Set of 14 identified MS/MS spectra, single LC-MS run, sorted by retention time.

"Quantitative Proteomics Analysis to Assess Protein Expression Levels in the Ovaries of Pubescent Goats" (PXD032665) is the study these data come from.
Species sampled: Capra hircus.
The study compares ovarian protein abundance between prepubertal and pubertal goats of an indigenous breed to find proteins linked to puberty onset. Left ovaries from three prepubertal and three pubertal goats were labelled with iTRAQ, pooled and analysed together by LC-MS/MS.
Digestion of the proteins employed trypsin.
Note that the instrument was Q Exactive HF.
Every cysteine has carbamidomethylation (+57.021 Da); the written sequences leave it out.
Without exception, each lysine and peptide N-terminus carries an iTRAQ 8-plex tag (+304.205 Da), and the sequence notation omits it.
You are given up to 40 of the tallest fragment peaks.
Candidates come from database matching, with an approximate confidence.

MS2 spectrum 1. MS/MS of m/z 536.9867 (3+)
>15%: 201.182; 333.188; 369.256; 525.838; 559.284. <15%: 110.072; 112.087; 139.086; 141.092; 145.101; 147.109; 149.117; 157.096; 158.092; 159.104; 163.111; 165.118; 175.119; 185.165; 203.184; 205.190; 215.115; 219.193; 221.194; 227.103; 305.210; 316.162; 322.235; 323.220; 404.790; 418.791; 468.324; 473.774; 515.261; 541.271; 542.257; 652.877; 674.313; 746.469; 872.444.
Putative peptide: KVVDPETGR (prob. 99%)
Interpreted peaks: 175.119 (y1 +R); 333.188 (y3 +TG); 559.284 (y5 +PE); 674.313 (y6 +D); 872.444 (y8 +VV); 369.256 (b1^2+ +K); 418.791 (b2^2+ +V); 468.324 (b3^2+ +V); 525.838 (b4^2+ +D); 158.092 (y1-NH3); 215.115 (y2-NH3); 316.162 (y3-NH3); 541.271 (y5-H2O); 542.257 (y5-NH3); 227.103 (internal-PE); 112.087 (immonium R-NH3); 305.210 (whole tag)

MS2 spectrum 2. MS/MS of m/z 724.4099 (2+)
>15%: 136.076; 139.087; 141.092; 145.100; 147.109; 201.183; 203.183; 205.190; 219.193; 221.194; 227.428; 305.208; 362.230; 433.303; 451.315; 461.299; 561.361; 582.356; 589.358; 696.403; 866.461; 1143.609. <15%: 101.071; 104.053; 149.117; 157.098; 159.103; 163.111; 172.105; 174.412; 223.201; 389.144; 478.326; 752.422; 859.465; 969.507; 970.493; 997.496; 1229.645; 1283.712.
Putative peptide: GVQYNMK (prob. 99%)
Interpreted peaks: 451.315 (y1 +K); 582.356 (y2 +M); 696.403 (y3 +N); 859.465 (y4 +Y); 362.230 (b1 +G); 461.299 (b2 +V); 589.358 (b3 +Q); 752.422 (b4 +Y); 866.461 (b5 +N); 997.496 (b6 +M); 970.493 (y5-NH3); 433.303 (a2); 561.361 (a3); 969.507 (a6); 101.071 (immonium Q); 104.053 (immonium M); 136.076 (immonium Y); 305.208 (whole tag)

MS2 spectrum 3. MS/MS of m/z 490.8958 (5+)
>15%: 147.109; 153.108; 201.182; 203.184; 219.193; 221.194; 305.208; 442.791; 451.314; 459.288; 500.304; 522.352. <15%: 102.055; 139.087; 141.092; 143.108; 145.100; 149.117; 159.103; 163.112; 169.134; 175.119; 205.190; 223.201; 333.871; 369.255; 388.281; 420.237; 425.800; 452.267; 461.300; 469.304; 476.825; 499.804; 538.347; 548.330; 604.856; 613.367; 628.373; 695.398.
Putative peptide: FKDPVKDGEAK (prob. 99%)
Interpreted peaks: 451.314 (y1 +K); 522.352 (y2 +A); 628.373 (y6^2+); 442.791 (b2^2+ +FK); 500.304 (b3^2+ +D); 613.367 (precursor^4+); 102.055 (immonium E); 305.208 (whole tag)

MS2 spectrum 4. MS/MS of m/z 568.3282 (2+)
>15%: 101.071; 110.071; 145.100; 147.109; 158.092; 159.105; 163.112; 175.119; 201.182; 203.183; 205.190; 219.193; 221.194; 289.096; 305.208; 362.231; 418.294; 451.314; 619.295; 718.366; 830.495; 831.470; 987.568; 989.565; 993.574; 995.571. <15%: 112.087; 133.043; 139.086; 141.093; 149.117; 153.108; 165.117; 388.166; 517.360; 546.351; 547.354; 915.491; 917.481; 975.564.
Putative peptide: IVCQVGR (prob. 90%)
Interpreted peaks: 175.119 (y1 +R); 619.295 (y5); 718.366 (y6 +V); 418.294 (b1 +I); 517.360 (b2 +V); 158.092 (y1-NH3); 101.071 (immonium Q); 112.087 (immonium R-NH3); 133.043 (immonium C(cam)); 305.208 (whole tag)

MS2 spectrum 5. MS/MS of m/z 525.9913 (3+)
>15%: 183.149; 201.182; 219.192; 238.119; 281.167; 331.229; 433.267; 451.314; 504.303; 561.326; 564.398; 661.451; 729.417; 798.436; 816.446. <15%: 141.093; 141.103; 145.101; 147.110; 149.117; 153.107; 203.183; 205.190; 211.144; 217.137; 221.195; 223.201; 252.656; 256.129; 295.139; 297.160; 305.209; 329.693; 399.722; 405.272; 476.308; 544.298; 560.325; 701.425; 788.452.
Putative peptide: QAGPASVPLK (prob. 99%)
Interpreted peaks: 451.314 (y1 +K); 564.398 (y2 +L); 661.451 (y3 +P); 331.229 (y3^2+); 433.267 (b1 +Q); 504.303 (b2 +A); 561.326 (b3 +G); 729.417 (b5 +PA); 816.446 (b6 +S); 544.298 (b3-NH3); 798.436 (b6-H2O); 405.272 (a1); 476.308 (a2); 788.452 (a6); 183.149 (internal-PL-CO); 211.144 (internal-PL); 238.119 (internal-PAS-H2O); 256.129 (internal-PAS); 305.209 (whole tag)

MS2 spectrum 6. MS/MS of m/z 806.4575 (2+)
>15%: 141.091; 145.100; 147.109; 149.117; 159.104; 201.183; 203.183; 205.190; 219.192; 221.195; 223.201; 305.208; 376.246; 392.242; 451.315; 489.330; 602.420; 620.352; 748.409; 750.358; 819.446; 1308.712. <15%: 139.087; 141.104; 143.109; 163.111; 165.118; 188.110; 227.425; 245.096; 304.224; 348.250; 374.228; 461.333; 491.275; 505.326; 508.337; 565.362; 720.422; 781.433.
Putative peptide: SLDQAINDK (prob. 90%)
Interpreted peaks: 451.315 (y1 +K); 392.242 (b1 +S); 505.326 (b2 +L); 620.352 (b3 +D); 748.409 (b4 +Q); 819.446 (b5 +A)

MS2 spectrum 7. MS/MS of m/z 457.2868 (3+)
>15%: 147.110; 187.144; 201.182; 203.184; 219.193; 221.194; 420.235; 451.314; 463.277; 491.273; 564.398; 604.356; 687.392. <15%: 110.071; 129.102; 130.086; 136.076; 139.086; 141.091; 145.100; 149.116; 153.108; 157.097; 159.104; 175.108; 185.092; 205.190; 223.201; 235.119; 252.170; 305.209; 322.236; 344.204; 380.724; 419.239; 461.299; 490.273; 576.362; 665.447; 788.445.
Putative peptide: DALTTLK (prob. 99%)
Interpreted peaks: 451.314 (y1 +K); 564.398 (y2 +L); 665.447 (y3 +T); 420.235 (b1 +D); 491.273 (b2 +A); 604.356 (b3 +L); 687.392 (b4-H2O); 788.445 (b5-H2O); 463.277 (a2); 576.362 (a3); 305.209 (whole tag)

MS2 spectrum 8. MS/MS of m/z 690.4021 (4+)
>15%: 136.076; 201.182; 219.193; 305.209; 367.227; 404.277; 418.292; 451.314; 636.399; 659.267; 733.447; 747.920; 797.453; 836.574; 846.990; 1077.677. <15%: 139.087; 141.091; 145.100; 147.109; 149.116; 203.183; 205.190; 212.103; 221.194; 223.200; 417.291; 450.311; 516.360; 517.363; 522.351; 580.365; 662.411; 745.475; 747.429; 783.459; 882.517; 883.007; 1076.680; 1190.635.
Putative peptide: VKPPEGYDVVAVYPNAK (prob. 99%)
Interpreted peaks: 451.314 (y1 +K); 522.351 (y2 +A); 636.399 (y3 +N); 733.447 (y4 +P); 367.227 (y4^2+); 404.277 (b1 +V); 836.574 (b2 +K); 580.365 (b5^2+ +PPE); 747.920 (b8^2+ +GYD); 797.453 (b9^2+ +V); 846.990 (b10^2+ +V); 882.517 (b11^2+ +A); 212.103 (internal-PN); 659.267 (internal-PPEGYD); 136.076 (immonium Y); 305.209 (whole tag)

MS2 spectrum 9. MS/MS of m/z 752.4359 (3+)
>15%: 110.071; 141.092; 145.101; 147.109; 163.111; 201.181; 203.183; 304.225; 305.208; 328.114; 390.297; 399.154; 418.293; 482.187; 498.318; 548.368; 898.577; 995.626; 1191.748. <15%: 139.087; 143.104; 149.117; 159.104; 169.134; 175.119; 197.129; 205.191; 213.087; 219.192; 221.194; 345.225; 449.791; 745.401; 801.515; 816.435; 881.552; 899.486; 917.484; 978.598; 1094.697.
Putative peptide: LPDDATFPVPPPRPK (prob. 99%)
Interpreted peaks: 548.368 (y2 +PK); 801.515 (y4 +PR); 898.577 (y5 +P); 449.791 (y5^2+); 995.626 (y6 +P); 498.318 (y6^2+); 1094.697 (y7 +V); 1191.748 (y8 +P); 418.293 (b1 +L); 745.401 (b4 +PDD); 816.435 (b5 +A); 917.484 (b6 +T); 881.552 (y5-NH3); 978.598 (y6-NH3); 390.297 (a1); 169.134 (internal-PV-CO); 197.129 (internal-PV); 213.087 (internal-PD); 328.114 (internal-PDD)

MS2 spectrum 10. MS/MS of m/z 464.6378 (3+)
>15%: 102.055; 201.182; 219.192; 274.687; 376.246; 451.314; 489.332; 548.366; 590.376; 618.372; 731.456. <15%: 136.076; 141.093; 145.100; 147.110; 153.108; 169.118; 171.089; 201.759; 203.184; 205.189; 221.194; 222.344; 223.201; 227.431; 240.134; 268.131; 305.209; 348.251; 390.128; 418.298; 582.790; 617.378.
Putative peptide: ALELLPK (prob. 98%)
Interpreted peaks: 451.314 (y1 +K); 548.366 (y2 +P); 274.687 (y2^2+); 376.246 (b1 +A); 489.332 (b2 +L); 618.372 (b3 +E); 731.456 (b4 +L); 348.251 (a1); 590.376 (a3); 102.055 (immonium E); 305.209 (whole tag)

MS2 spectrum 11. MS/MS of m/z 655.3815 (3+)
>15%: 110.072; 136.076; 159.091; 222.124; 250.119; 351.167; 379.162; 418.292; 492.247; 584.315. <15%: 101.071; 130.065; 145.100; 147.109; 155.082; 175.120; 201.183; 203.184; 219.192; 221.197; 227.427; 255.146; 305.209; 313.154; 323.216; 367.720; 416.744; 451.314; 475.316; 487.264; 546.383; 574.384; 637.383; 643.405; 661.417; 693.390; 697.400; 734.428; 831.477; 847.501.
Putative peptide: IM(ox)QLLDVPPGEK (prob. 90%)
Interpreted peaks: 451.314 (y1 +K); 637.383 (y3 +GE); 734.428 (y4 +P); 367.720 (y4^2+); 831.477 (y5 +P); 418.292 (b1 +I); 693.390 (b3 +M(ox)Q); 101.071 (immonium Q); 305.209 (whole tag)

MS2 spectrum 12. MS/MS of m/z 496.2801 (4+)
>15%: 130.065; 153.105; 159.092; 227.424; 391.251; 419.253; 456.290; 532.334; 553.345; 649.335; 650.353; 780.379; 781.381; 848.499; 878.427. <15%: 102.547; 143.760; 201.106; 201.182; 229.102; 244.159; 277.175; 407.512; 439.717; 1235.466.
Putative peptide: NILDTSWPTPPPALR (prob. 90%)
Interpreted peaks: 456.290 (y4); 553.345 (y5 +P); 277.175 (y5^2+); 848.499 (y8 +PTP); 419.253 (b1 +N); 532.334 (b2 +I); 159.092 (immonium W)

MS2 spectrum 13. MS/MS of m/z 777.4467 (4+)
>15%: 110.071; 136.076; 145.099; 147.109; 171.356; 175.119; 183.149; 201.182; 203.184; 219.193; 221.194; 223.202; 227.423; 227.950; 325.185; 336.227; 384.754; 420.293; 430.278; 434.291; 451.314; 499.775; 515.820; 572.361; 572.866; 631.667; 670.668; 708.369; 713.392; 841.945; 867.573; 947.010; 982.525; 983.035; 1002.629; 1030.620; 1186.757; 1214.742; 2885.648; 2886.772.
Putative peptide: RLPPVYLAPLNTIGAIDREPADAAIR (prob. 90%)
Interpreted peaks: 175.119 (y1 +R); 430.278 (y4 +AAI); 713.392 (y7 +PAD); 499.775 (y9^2+ +RE); 841.945 (y16^2+); 947.010 (y18^2+ +PL); 631.667 (y18^3+); 982.525 (y19^2+ +A); 336.227 (b3^2+ +RLP); 384.754 (b4^2+ +P); 867.573 (b5 +V); 434.291 (b5^2+); 1030.620 (b6 +Y); 515.820 (b6^2+); 572.361 (b7^2+ +L); 1214.742 (b8 +A); 1186.757 (a8); 325.185 (internal-PLN); 136.076 (immonium Y); 572.866 (b7^2+ isotope); 983.035 (y19^2+ isotope)

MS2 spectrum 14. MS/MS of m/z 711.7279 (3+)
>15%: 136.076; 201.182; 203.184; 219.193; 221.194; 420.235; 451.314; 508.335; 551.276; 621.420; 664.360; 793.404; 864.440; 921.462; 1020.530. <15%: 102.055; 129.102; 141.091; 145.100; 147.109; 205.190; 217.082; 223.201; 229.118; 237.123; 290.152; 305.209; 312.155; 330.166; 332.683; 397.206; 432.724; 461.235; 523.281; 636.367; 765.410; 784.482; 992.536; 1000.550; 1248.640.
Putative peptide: DMLEAGVLDTYLGK (prob. 99%)
Interpreted peaks: 451.314 (y1 +K); 508.335 (y2 +G); 621.420 (y3 +L); 784.482 (y4 +Y); 1000.550 (y6 +DT); 420.235 (b1 +D); 551.276 (b2 +M); 664.360 (b3 +L); 793.404 (b4 +E); 864.440 (b5 +A); 921.462 (b6 +G); 1020.530 (b7 +V); 1248.640 (b9 +LD); 523.281 (a2); 636.367 (a3); 765.410 (a4); 992.536 (a7); 217.082 (internal-DT); 229.118 (internal-LD); 312.155 (internal-LDT-H2O); 330.166 (internal-LDT); 102.055 (immonium E); 136.076 (immonium Y); 305.209 (whole tag)